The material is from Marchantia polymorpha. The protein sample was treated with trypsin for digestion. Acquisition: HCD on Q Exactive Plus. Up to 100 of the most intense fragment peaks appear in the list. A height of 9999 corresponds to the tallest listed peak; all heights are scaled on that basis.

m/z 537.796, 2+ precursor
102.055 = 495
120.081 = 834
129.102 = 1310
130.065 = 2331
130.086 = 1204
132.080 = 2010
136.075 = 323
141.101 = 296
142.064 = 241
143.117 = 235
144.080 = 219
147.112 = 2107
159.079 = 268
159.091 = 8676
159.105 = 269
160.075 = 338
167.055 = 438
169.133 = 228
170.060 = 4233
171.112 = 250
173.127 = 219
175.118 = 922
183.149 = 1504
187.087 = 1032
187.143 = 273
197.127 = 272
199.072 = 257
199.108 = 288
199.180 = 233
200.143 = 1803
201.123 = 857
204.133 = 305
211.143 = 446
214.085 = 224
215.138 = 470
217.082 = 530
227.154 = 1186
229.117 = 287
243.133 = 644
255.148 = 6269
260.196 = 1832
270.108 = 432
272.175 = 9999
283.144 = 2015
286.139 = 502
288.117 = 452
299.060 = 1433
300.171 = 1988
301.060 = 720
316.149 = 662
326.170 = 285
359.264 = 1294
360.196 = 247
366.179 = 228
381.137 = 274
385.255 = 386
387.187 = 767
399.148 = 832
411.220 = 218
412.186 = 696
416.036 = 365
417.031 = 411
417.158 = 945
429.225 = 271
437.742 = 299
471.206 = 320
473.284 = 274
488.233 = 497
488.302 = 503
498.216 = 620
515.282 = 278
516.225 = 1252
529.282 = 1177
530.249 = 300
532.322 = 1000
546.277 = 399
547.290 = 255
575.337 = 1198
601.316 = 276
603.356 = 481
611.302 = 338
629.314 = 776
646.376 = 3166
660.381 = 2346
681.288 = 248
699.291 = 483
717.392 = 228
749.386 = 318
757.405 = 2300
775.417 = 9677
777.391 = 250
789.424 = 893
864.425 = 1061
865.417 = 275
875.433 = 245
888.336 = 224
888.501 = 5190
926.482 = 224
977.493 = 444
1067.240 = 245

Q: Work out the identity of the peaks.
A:
y1+ 147.112
y2+ 260.196
y3+ 359.264
y4+ 488.302
y5+ 575.337
y6+ 646.376
y7+ 775.417
y8+ 888.501
b2+ 300.171
y1-H2O+ 129.102
y1-NH3+ 130.086
y7-H2O+ 757.405
a2+ 272.175
prec-NH3++ 529.282
internal-SE-H2O 199.072
internal-EV-CO 201.123
internal-LE-CO 215.138
internal-SE 217.082
internal-EV 229.117
internal-LE 243.133
internal-EAS-H2O 270.108
internal-EAS 288.117
internal-SEV 316.149
internal-ASEV 387.187
internal-EASE 417.158
E immonium 102.055
W immonium 159.091

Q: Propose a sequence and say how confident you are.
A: WLEASEVLK
Confidence: 0.99
Probable second peptide in the scan: GDLEGAFLPR, charge 2, m/z 537.78; its peaks: y1+ 175.118, b3+ 286.139, y3+ 385.255, y4+ 532.322, y5+ 603.356, y6+ 660.381, y7+ 789.424